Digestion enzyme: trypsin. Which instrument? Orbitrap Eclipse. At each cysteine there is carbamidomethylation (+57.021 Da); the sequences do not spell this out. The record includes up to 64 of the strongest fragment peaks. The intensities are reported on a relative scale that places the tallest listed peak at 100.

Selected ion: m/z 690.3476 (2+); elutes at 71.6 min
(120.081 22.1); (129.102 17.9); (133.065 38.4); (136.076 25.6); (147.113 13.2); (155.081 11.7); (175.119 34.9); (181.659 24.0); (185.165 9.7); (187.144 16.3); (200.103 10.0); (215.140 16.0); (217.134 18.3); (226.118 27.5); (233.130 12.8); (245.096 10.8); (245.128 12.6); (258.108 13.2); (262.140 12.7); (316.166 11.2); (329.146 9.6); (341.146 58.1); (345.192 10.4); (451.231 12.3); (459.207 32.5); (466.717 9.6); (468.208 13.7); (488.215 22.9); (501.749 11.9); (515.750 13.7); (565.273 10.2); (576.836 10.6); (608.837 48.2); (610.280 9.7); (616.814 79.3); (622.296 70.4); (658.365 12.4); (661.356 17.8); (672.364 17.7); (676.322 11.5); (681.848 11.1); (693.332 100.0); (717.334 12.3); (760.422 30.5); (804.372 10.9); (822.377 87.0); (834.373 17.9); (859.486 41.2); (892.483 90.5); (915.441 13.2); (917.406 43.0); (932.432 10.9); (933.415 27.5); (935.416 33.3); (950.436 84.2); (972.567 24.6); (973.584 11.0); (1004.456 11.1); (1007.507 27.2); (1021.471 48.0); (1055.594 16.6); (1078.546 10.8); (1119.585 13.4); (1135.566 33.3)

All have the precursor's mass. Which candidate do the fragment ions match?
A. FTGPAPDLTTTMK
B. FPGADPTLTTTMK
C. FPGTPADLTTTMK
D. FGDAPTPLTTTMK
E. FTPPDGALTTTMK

The answer is B, FPGADPTLTTTMK. The number of matched b and y ions is 2 for A, 8 for B, 5 for C, 4 for D and 2 for E.

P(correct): 99%
Peak annotations:
y1 147.113
y8 892.483
y9 1007.507
y10 1078.546
y11 1135.566
y12²⁺ 616.814
b2 245.128
b5 488.215
y1-H2O 129.102
a2 217.134
internal PGA 226.118
internal PGAD 341.146
imm F 120.081
Likely co-fragmented peptide: AEM[+15.9949]KTDAATLAQEAGNFER (3+, m/z 690.33): y1 175.119, y3 451.231, y4 565.273, y5 622.296, y6 693.332, y7 822.377, b8 834.373, b9 935.416, y8 950.436, y9 1021.471